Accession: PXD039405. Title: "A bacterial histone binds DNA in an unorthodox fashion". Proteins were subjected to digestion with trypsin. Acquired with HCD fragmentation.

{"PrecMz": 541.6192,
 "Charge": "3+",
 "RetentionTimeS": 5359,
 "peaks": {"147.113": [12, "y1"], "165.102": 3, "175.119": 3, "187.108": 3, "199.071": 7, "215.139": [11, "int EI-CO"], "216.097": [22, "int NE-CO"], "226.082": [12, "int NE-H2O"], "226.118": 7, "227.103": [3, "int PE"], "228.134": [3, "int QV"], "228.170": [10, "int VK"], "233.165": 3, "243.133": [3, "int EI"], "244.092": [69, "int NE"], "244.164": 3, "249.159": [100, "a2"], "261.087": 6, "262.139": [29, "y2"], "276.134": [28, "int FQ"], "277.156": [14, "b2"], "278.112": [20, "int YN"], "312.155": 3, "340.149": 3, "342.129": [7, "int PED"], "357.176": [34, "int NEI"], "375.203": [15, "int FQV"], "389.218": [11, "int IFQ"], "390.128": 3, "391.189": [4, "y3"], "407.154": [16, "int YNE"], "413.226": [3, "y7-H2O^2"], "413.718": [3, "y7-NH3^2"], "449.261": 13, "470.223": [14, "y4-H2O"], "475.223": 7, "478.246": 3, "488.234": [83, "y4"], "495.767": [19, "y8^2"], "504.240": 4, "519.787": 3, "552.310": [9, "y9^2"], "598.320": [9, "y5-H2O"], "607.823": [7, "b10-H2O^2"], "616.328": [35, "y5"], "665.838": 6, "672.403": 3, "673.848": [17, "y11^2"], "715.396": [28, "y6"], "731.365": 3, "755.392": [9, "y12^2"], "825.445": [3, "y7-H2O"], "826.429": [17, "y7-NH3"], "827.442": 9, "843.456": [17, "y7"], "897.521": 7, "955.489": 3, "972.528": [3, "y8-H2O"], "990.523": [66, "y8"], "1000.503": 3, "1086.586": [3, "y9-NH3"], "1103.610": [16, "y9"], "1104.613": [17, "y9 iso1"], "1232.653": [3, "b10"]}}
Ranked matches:
1) LYNEIFQVKPEDK | firm, 99%
Modifications: none; Calculated monoisotopic mass: 1621.8352 Da; Intensity explained: 88%; Cleavages seen: 11 of 12; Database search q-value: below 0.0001; Precursor neutral mass: 1621.836 Da; Stretches of unproven order: N3-E4